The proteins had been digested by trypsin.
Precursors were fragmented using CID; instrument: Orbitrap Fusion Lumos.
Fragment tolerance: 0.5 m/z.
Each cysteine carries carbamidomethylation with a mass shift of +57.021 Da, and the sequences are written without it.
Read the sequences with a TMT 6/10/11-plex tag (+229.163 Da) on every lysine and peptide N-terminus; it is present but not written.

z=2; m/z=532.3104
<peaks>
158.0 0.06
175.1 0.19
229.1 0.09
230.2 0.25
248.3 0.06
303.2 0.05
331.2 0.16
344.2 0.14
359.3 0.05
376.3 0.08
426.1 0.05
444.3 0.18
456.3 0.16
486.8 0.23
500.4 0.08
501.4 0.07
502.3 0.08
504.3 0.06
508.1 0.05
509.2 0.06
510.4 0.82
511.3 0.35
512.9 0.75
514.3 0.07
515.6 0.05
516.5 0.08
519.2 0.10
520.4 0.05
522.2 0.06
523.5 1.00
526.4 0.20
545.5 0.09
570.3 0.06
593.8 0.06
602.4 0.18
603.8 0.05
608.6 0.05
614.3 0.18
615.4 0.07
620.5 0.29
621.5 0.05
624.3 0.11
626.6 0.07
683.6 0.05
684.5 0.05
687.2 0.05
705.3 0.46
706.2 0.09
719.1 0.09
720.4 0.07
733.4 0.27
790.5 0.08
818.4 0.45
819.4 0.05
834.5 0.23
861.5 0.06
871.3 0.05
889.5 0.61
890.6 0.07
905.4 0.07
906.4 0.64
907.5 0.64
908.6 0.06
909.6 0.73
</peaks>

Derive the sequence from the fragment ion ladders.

A precursor at m/z 532.3104 with charge 2+ means a neutral mass of 1062.606 Da.

y fragments, read from the C-terminus, starting with one water and one proton (19.018):
y1 175.1: +156.1 = R
y3 359.3: +184.2 = maybe A + L/I, or P + S; order not shown
y4 519.2: +159.9 = C(+57.02)
y6 733.4: +214.2 = maybe D + V, or L/I + T; order not shown
Step from the last y ion to MH+: 330.2 = T with the terminal +229.16

From the N-terminus, the b series, with one proton (1.007) as its origin:
b1 331.2: +330.2 = T with the terminal +229.16
b2 444.3: +113.1 = L/I
b4 705.3: +261.0 = maybe C(+57.02) + T, or F + N, or M(+15.99) + N; order not shown
b5 818.4: +113.1 = L/I
b6 889.5: +71.1 = A
Delta (MH+ - H2O - last b): 156.1 = R

Joining the ladders at b 444.3 and y 519.2: 101.1 = T

We match the spectrum to TLTCLAR, calculated mass 1062.606 Da. Telling L from I takes more than these masses.

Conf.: confident
Fragment annotation: {"y1": 175.1, "y3": 359.3, "y4": 519.2, "y6": 733.4, "b1": 331.2, "b2": 444.3, "b4": 705.3, "b5": 818.4, "b6": 889.5, "y1-NH3": 158.0, "y2-NH3": 229.1, "a1": 303.2, "a5": 790.5, "a6": 861.5, "parent-H2O++": 523.5, "b4 13C": 706.2, "b5 13C": 819.4, "b6 13C": 890.6}